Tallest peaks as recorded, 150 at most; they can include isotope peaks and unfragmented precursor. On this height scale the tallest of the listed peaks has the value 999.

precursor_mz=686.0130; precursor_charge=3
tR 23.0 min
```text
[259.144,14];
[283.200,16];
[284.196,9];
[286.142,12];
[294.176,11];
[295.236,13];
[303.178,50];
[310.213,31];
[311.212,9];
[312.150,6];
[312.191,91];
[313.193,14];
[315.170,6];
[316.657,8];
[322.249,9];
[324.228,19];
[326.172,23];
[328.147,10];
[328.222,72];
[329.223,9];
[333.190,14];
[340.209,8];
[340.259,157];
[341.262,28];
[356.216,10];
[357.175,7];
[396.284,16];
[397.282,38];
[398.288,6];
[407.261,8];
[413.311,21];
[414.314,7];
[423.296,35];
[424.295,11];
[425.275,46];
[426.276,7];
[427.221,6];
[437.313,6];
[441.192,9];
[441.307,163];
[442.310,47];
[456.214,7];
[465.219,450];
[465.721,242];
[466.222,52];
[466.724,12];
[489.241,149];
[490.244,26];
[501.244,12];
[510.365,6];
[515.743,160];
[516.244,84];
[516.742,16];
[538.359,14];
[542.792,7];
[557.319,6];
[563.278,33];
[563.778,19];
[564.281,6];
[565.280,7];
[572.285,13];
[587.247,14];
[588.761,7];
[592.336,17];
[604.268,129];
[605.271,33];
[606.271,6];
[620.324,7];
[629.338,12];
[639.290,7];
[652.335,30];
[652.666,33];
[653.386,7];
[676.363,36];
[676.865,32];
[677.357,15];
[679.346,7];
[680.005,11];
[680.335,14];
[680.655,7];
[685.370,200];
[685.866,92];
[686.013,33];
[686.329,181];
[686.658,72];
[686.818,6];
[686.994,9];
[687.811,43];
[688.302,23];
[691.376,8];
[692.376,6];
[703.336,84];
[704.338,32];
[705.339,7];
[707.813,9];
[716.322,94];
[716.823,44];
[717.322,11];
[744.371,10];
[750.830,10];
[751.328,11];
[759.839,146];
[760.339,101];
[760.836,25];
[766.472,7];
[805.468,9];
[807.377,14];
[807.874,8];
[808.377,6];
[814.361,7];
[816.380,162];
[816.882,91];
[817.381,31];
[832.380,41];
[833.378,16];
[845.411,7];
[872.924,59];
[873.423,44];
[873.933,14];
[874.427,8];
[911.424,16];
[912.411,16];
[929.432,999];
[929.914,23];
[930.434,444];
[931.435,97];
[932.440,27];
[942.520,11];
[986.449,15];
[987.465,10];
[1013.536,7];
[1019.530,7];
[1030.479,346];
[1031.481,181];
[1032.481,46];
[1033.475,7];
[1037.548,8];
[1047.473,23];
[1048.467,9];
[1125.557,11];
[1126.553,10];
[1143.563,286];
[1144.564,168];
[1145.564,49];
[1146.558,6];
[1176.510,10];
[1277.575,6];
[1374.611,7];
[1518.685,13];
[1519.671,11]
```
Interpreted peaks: y3 = 501.244, y4 = 629.338, y4^2 = 315.170, y5 = 744.371, y6 = 845.411, y8 = 1047.473, y9 = 1176.510, y9^2 = 588.761, y10^2 = 639.290, y11 = 1374.611, y11^2 = 687.811, y12^2 = 716.322, y13^2 = 759.839, y14^2 = 816.380, y15^2 = 872.924, b3 = 312.191, b4 = 425.275, b5 = 538.359, y12-NH3^2 = 707.813, y13-H2O^2 = 750.830, y13-NH3^2 = 751.328, y14-H2O^2 = 807.377, b4-H2O = 407.261, a3 = 284.196, a4 = 397.282, a5 = 510.365, prec-H2O^3 = 680.005, prec^3 = 686.013, b3 iso1 = 313.193, a4 iso1 = 398.288, b4 iso1 = 426.276, prec-H2O^3 iso1 = 680.335, y12^2 iso1 = 716.823, y12^2 iso2 = 717.322, y13^2 iso1 = 760.339, y13^2 iso2 = 760.836, y14-H2O^2 iso1 = 807.874, y14-H2O^2 iso2 = 808.377, y14^2 iso1 = 816.882, y14^2 iso2 = 817.381, y15^2 iso1 = 873.423, y8 iso1 = 1048.467
Rank 1: TPLIISGPTEDSTDKYYR
Confidence: almost certain, 99%
PTMs: none
Monoisotopic mass: 2055.0161 Da
Precursor mass error: +0.5 ppm
Intensity explained: 18%
Protein's organism: Myxococcus xanthus
Order taken from the database: T1-L3, D11-S12, Y16-R18

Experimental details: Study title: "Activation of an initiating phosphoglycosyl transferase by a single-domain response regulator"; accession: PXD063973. The sample analysed here came from Myxococcus xanthus DK 1622. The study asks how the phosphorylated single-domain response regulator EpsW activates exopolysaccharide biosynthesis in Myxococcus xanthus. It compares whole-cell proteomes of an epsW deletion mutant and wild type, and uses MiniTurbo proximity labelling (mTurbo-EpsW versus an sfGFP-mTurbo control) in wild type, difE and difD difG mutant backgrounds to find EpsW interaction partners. Recorded for this sample: strain: DK1622 background; material: cells. Proteins were cut into peptides with trypsin. The measurements used Orbitrap Exploris 480 as the mass spectrometer and HCD for fragmentation.